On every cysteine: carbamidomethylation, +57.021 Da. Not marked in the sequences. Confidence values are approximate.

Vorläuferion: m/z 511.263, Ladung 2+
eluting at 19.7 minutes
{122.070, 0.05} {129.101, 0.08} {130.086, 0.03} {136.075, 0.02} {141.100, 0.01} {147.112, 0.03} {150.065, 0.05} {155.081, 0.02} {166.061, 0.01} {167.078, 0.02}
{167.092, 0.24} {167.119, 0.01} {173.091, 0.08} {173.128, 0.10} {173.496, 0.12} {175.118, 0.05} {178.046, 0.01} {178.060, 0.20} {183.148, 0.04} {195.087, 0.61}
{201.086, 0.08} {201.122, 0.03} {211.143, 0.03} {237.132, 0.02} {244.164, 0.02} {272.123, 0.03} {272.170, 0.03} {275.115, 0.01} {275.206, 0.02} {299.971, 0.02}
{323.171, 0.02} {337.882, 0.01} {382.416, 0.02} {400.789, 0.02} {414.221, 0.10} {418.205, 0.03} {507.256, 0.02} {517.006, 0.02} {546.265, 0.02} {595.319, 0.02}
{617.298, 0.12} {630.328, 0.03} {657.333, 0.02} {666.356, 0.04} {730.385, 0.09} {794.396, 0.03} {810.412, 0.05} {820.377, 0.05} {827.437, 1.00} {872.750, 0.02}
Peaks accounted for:
a2	167.092
y1	175.118
int. PL-CO	183.148
b2	195.087
int. PL	211.143
y7²⁺	414.221
y3	418.205
y4	546.265
y5	617.298
y6	730.385
y7-NH3	810.412
y7	827.437
Candidates, best first:
1. GHPLAQNER: almost certain
Monoisotopic mass: 1020.5101 Da
Explained intensity: 63%
Bonds covered: 6 of 8
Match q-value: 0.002
Peptide ends: one end was not made by the enzyme

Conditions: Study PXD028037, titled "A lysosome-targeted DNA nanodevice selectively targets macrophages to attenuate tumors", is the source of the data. The sample derives from Mus musculus. Protein cleavage by trypsin. The spectra come from Orbitrap Fusion Lumos, and fragmentation was by HCD.